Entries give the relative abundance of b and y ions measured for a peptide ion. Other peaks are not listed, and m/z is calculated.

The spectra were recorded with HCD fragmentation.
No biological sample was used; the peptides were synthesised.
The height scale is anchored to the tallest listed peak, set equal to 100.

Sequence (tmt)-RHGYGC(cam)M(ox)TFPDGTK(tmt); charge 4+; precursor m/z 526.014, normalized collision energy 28
    320.827 / 3 = b6³⁺
    369.839 / 10 = b7³⁺
    373.716 / 82 = y5²⁺
    376.276 / 26 = y1
    403.522 / 26 = b8³⁺
    447.250 / 3 = y6²⁺
    477.323 / 8 = y2
    480.737 / 23 = b6²⁺
    534.345 / 36 = y3
    554.255 / 33 = b7²⁺
    604.779 / 100 = b8²⁺
    649.372 / 23 = y4
    678.313 / 72 = b9²⁺
    679.818 / 5 = y10²⁺
    746.425 / 79 = y5
    784.353 / 3 = b11²⁺

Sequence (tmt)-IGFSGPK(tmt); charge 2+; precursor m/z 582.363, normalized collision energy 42
    343.254 / 100 = b1
    376.276 / 33 = y1
    400.276 / 71 = b2
    473.328 / 77 = y2
    530.350 / 71 = y3
    547.344 / 43 = b3
    617.382 / 61 = y4
    634.376 / 32 = b4
    691.398 / 26 = b5
    764.450 / 16 = y5
    788.450 / 2 = b6
    821.472 / 70 = y6

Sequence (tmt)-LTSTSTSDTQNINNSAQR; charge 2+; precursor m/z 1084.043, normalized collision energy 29
    175.119 / 22 = y1
    303.178 / 5 = y2
    343.254 / 58 = b1
    374.215 / 5 = y3
    444.302 / 31 = b2
    461.247 / 12 = y4
    531.334 / 22 = b3
    575.290 / 9 = y5
    632.382 / 25 = b4
    689.333 / 23 = y6
    719.414 / 16 = b5
    802.417 / 13 = y7
    820.461 / 16 = b6
    907.493 / 10 = b7
    916.460 / 14 = y8
    1022.520 / 94 = b8
    1044.518 / 14 = y9
    1123.568 / 16 = b9
    1145.566 / 100 = y10
    1251.627 / 16 = b10
    1260.593 / 17 = y11
    1347.625 / 21 = y12
    1365.670 / 19 = b11
    1448.672 / 19 = y13
    1478.754 / 19 = b12
    1535.704 / 27 = y14
    1592.797 / 9 = b13
    1636.752 / 17 = y15
    1706.839 / 8 = b14
    1723.784 / 25 = y16
    1793.871 / 4 = b15
    1824.832 / 39 = y17
    1992.967 / 8 = b17

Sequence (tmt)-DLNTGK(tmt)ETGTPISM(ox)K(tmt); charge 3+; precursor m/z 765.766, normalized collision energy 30
    345.197 / 47 = b1
    376.276 / 24 = y1
    410.744 / 6 = y5²⁺
    458.281 / 12 = b2
    544.329 / 18 = b6²⁺
    572.324 / 12 = b3
    608.851 / 29 = b7²⁺
    610.343 / 12 = y3
    659.374 / 18 = b8²⁺
    673.372 / 6 = b4
    687.885 / 18 = b9²⁺
    738.409 / 100 = b10²⁺
    820.480 / 12 = y5
    843.477 / 12 = b12²⁺

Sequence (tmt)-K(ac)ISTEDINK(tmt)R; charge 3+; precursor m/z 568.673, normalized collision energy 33
    175.119 / 6 = y1
    266.692 / 1 = y2²⁺
    323.714 / 2 = y3²⁺
    380.256 / 100 = y4²⁺
    400.276 / 8 = b1
    437.769 / 13 = y5²⁺
    513.360 / 5 = b2
    596.330 / 3 = y8²⁺
    600.392 / 2 = b3
    652.872 / 4 = y9²⁺
    701.440 / 1 = b4
    765.451 / 3 = b9²⁺
    830.482 / 2 = b5
    945.509 / 12 = b6

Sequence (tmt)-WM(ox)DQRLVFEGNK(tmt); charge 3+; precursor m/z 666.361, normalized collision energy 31
    376.276 / 2 = y1
    416.250 / 3 = b1
    481.739 / 3 = b5²⁺
    490.319 / 1 = y2
    547.340 / 9 = y3
    587.816 / 1 = b7²⁺
    660.385 / 100 = y9²⁺
    676.383 / 5 = y4
    678.312 / 27 = b3
    717.899 / 2 = y10²⁺
    725.871 / 3 = b9²⁺
    791.416 / 1 = y11²⁺
    823.451 / 8 = y5
    1035.604 / 3 = y7

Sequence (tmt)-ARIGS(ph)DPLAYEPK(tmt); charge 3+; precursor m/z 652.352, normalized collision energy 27
    237.168 / 5 = y2²⁺
    314.211 / 2 = b4²⁺
    376.276 / 7 = y1
    455.223 / 100 = b6²⁺
    473.328 / 74 = y2
    523.808 / 8 = y7²⁺
    560.292 / 15 = b8²⁺
    595.810 / 20 = b9²⁺
    602.371 / 15 = y3
    677.342 / 8 = b10²⁺
    741.863 / 22 = b11²⁺
    765.434 / 16 = y4
    836.472 / 11 = y5
    909.439 / 3 = b6
    1046.608 / 27 = y7

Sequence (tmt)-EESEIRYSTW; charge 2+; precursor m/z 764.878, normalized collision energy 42
    205.097 / 17 = y1
    306.145 / 7 = y2
    359.213 / 25 = b1
    487.261 / 11 = b6²⁺
    488.255 / 30 = b2
    568.793 / 4 = b7²⁺
    575.287 / 30 = b3
    704.330 / 100 = b4
    712.341 / 6 = y5
    817.414 / 29 = b5
    825.425 / 28 = y6
    954.468 / 3 = y7
    1041.500 / 16 = y8
    1170.543 / 17 = y9

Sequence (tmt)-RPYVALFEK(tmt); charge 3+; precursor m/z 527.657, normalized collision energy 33
    193.639 / 5 = b1²⁺
    323.697 / 8 = b3²⁺
    326.697 / 14 = y3²⁺
    373.232 / 18 = b4²⁺
    376.276 / 61 = y1
    383.239 / 2 = y4²⁺
    386.271 / 13 = b1
    408.750 / 65 = b5²⁺
    465.292 / 73 = b6²⁺
    505.318 / 97 = y2
    538.826 / 41 = b7²⁺
    603.348 / 24 = b8²⁺
    646.387 / 4 = b3
    652.387 / 100 = y3
    745.456 / 7 = b4
    765.471 / 28 = y4
    816.493 / 27 = b5
    836.508 / 22 = y5
    929.577 / 13 = b6
    935.576 / 4 = y6
    1076.645 / 5 = b7
    1205.688 / 3 = b8